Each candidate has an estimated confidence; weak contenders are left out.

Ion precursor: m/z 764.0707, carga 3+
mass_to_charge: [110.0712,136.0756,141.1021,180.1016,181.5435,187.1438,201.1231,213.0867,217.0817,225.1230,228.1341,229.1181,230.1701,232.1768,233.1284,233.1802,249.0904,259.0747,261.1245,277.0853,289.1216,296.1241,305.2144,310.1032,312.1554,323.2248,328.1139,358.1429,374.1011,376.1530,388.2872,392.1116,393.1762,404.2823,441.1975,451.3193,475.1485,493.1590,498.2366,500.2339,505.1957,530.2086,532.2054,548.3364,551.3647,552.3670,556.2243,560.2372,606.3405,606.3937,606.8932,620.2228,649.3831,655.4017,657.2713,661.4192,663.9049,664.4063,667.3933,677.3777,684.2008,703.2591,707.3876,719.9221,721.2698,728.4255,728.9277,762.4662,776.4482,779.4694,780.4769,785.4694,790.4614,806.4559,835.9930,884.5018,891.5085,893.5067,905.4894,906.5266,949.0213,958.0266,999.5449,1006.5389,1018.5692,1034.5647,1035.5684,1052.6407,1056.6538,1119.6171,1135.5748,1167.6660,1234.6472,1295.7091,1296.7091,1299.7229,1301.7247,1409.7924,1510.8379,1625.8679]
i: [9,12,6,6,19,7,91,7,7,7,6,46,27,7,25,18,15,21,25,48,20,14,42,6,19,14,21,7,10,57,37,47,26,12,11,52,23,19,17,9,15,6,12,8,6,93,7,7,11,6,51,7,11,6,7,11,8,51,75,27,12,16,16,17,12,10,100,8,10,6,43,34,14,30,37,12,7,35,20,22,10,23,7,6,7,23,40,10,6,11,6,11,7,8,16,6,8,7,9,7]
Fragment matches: 201.1231 (a2), 217.0817 (DT internal), 229.1181 (b2), 249.0904 (M(ox)E-CO internal), 259.0747 (M(ox)E-H2O internal), 261.1245 (IM(ox) internal), 277.0853 (M(ox)E internal), 305.2144 (whole tag), 312.1554 (b3-CH4SO), 358.1429 (b3-H2O), 374.1011 (M(ox)ED-H2O internal), 376.1530 (b3), 392.1116 (M(ox)ED internal), 441.1975 (b4-CH4SO), 451.3193 (y1), 493.1590 (M(ox)EDT internal), 505.1957 (b4), 548.3364 (DK(tmtpro) internal), 552.3670 (y2), 556.2243 (b5-CH4SO), 606.8932 (y5(2+)), 620.2228 (b5), 649.3831 (y3-H2O), 655.4017 (y6-H2O(2+)), 657.2713 (b6-CH4SO), 661.4192 (DK(tmtpro)L internal), 664.4063 (y6(2+)), 667.3933 (y3), 677.3777 (EDK(tmtpro) internal), 703.2591 (b6-H2O), 719.9221 (y7-H2O(2+)), 721.2698 (b6), 728.9277 (y7(2+)), 762.4662 (y4-H2O), 776.4482 (DK(tmtpro)LD internal), 780.4769 (y4), 785.4694 (y8(2+)), 790.4614 (IEDK(tmtpro) internal), 835.9930 (y9(2+)), 884.5018 (y10-H2O(2+)), 893.5067 (y10(2+)), 949.0213 (y11-H2O(2+)), 958.0266 (y11(2+))
Candidate sequences: {"DIM(ox)EDTIEDK(tmtpro)LDTK(tmtpro)": "confident"}
Modified residues: oxidation on M3, a TMTpro tag on K10 and a TMTpro tag on K14 | Elemental formula: C85[13C]14H166N18[15N]4O36S | Theoretical neutral mass: 2289.1907 Da | Precursor mass error: -0.2 ppm | Explained intensity: 63% | Backbone bonds with an ion: 12 of 13 | Protein's organism: Mus musculus | Order taken from the database: D1-I2

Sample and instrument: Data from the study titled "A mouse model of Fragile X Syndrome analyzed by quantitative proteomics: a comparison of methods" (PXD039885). Source organism: Mus musculus. For digestion, trypsin was used. Instrument = Orbitrap Eclipse; fragmentation = HCD.